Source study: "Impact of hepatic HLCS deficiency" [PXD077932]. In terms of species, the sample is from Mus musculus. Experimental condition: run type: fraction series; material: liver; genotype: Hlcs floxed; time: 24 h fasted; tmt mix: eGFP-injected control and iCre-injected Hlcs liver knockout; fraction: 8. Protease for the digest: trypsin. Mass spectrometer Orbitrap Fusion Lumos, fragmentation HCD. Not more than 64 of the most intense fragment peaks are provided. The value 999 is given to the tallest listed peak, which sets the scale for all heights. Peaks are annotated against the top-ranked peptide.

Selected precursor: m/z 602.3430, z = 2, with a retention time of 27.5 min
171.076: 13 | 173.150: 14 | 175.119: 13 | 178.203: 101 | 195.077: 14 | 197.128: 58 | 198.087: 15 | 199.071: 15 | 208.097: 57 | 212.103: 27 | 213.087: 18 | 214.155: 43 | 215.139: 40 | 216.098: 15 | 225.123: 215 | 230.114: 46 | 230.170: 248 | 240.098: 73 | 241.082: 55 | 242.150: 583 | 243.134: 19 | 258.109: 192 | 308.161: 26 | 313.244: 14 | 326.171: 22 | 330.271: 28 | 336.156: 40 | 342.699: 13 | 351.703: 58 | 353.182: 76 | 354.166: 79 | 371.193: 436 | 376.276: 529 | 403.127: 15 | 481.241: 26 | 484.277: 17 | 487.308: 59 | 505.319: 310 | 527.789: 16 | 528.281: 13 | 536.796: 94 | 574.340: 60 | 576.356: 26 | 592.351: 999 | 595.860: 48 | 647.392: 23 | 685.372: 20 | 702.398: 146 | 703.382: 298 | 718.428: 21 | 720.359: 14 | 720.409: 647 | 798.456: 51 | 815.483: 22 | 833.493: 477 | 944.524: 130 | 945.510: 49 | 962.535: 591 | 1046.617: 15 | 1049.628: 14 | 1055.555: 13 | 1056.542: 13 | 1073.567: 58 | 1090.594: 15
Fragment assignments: 376.276: y1, 505.319: y2, 592.351: y3, 720.409: y4, 833.493: y5, 962.535: y6, 1090.594: y7, 242.150: b2, 371.193: b3, 484.277: b4, 487.308: y2-H2O, 574.340: y3-H2O, 702.398: y4-H2O, 703.382: y4-NH3, 351.703: y4-H2O++, 815.483: y5-H2O, 944.524: y6-H2O, 945.510: y6-NH3, 1073.567: y7-NH3, 536.796: y7-H2O++, 225.123: b2-NH3, 353.182: b3-H2O, 354.166: b3-NH3, 214.155: a2, 198.087: int. QS-H2O, 215.139: int. EL-CO, 216.098: int. QS, 230.114: int. QE-CO, 240.098: int. QE-H2O, 243.134: int. EL, 258.109: int. QE, 230.170: tag ion
Best match: IQELQSEK(+229.16) (confidence 99%)
Formula: C49[13C]4H91N12[15N]O18; Theoretical neutral mass: 1202.6710 Da; Error: +0.4 ppm; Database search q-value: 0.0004; Protein: Rho-associated protein kinase 1 (Rock1, P70335); Position in protein: 878-885; Species: Mus musculus